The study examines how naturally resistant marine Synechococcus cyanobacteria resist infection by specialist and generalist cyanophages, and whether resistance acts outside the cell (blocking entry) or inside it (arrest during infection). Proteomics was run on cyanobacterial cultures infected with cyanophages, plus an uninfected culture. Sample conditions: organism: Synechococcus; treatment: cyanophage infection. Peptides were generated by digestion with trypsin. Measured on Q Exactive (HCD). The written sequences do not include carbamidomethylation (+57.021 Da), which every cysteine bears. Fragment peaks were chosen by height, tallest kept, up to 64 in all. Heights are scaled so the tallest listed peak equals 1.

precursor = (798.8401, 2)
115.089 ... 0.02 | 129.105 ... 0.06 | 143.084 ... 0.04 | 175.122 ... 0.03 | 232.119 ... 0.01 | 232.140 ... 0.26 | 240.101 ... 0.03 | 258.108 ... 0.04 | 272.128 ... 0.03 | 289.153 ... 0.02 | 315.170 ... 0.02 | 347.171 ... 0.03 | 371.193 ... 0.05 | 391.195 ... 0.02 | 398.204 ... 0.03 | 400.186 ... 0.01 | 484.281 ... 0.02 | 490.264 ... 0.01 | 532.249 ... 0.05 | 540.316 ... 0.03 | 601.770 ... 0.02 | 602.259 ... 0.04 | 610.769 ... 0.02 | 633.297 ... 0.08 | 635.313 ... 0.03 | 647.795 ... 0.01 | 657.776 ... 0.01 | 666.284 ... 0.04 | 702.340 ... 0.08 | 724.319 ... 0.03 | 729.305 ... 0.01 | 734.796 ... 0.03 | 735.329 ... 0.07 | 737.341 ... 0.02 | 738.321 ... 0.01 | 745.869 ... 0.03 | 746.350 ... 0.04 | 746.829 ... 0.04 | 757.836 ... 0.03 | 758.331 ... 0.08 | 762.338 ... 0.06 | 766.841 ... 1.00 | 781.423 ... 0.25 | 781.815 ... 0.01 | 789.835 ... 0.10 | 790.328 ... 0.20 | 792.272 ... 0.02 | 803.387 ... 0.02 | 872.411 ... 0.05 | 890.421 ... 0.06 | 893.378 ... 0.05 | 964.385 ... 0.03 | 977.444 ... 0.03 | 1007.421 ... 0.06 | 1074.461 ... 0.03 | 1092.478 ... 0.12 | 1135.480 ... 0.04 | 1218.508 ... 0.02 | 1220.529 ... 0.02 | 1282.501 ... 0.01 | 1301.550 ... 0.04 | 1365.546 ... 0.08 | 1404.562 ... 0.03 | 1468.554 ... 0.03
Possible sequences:
1. KGEM[Oxidation]QNMETGQDGR: 0.99
Modifications: oxidation on M4
Formula: C60H101N21O26S2
Calculated monoisotopic mass: 1595.6668 Da
Precursor error: -0.7 ppm
Matched intensity: 57%
Bond coverage: 11 of 13
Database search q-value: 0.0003
Neutral mass: 1595.666 Da
Stretches of unproven order: G2-E3, G10-Q11
Peaks accounted for:
115.089 ... 0.02 ? | 129.105 ... 0.06 ? | 143.084 ... 0.04 ? | 175.122 ... 0.03 y(1) | 232.119 ... 0.01 ? | 232.140 ... 0.26 y(2) | 240.101 ... 0.03 ? | 258.108 ... 0.04 ? | 272.128 ... 0.03 ? | 289.153 ... 0.02 ? | 315.170 ... 0.02 b(3) | 347.171 ... 0.03 y(3) | 371.193 ... 0.05 ? | 391.195 ... 0.02 ? | 398.204 ... 0.03 b(4)-CH4SO | 400.186 ... 0.01 ? | 484.281 ... 0.02 ? | 490.264 ... 0.01 ? | 532.249 ... 0.05 y(5) | 540.316 ... 0.03 ? | 601.770 ... 0.02 ? | 602.259 ... 0.04 ? | 610.769 ... 0.02 ? | 633.297 ... 0.08 y(6) | 635.313 ... 0.03 ? | 647.795 ... 0.01 ? | 657.776 ... 0.01 ? | 666.284 ... 0.04 ? | 702.340 ... 0.08 ? | 724.319 ... 0.03 ? | 729.305 ... 0.01 ? | 734.796 ... 0.03 y(13)^2+ | 735.329 ... 0.07 ? | 737.341 ... 0.02 ? | 738.321 ... 0.01 ? | 745.869 ... 0.03 ? | 746.350 ... 0.04 ? | 746.829 ... 0.04 ? | 757.836 ... 0.03 ? | 758.331 ... 0.08 ? | 762.338 ... 0.06 y(7) | 766.841 ... 1.00 precursor-CH4SO^2+ | 781.423 ... 0.25 ? | 781.815 ... 0.01 ? | 789.835 ... 0.10 precursor-H2O^2+ | 790.328 ... 0.20 precursor-NH3^2+ | 792.272 ... 0.02 ? | 803.387 ... 0.02 ? | 872.411 ... 0.05 ? | 890.421 ... 0.06 ? | 893.378 ... 0.05 y(8) | 964.385 ... 0.03 b(8) | 977.444 ... 0.03 ? | 1007.421 ... 0.06 y(9) | 1074.461 ... 0.03 ? | 1092.478 ... 0.12 ? | 1135.480 ... 0.04 y(10) | 1218.508 ... 0.02 ? | 1220.529 ... 0.02 ? | 1282.501 ... 0.01 y(11) | 1301.550 ... 0.04 b(12)-CH4SO | 1365.546 ... 0.08 b(12) | 1404.562 ... 0.03 b(13)-H2O | 1468.554 ... 0.03 ?